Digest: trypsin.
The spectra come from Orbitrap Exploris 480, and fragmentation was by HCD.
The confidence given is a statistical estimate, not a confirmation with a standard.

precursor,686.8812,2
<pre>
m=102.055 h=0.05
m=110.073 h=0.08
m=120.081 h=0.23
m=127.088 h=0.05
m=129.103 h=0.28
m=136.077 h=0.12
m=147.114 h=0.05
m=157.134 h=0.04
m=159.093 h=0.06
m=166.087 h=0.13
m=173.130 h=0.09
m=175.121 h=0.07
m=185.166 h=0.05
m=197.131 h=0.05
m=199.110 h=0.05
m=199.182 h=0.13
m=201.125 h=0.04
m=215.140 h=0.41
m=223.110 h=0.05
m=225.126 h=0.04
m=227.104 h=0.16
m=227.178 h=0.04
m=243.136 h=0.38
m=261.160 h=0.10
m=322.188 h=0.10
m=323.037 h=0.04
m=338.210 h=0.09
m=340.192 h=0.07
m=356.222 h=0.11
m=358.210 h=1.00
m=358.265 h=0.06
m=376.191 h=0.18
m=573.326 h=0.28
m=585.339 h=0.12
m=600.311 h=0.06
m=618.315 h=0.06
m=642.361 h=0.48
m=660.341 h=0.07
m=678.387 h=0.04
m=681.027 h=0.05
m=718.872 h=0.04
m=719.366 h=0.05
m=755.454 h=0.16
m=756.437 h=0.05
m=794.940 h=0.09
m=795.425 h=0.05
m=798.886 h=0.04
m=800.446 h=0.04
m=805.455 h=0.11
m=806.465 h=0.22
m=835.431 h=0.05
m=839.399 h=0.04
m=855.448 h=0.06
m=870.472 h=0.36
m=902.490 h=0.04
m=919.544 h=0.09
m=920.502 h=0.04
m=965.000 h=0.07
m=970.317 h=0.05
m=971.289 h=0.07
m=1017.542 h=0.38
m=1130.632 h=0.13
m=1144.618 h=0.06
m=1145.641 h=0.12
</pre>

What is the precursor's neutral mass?
Neutral mass = 2 × (m/z − 1.00728) = 1371.748 Da.

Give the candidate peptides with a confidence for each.
EIIFDIGGGIPGGK - near certain

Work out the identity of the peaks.
  147.114 y1+
  261.160 y3+
  358.210 y4+
  585.339 y7+
  642.361 y8+
  755.454 y9+
  870.472 y10+
  1017.542 y11+
  1130.632 y12+
  243.136 b2+
  356.222 b3+
  618.315 b5+
  129.103 y1-H2O+
  225.126 b2-H2O+
  338.210 b3-H2O+
  600.311 b5-H2O+
  102.055 a1+
  215.140 a2+
  199.182 internal II-CO
  227.178 internal II
  376.191 internal IFD
  120.081 imm F

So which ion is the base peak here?
Ion y4+ is the peak at m/z 358.210: the last 4 residues (PGGK), charge 1+.

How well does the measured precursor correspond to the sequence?
We calculate m/z 686.8772, so the error is +5.8 ppm.

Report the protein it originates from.
NAD(P)-dependent iron-only hydrogenase diaphorase component flavoprotein (SAMN02745219_01251, A0A1M6EML6, Desulfofundulus thermosubterraneus), residues 376 to 389; number of other genes with the same peptide: 1.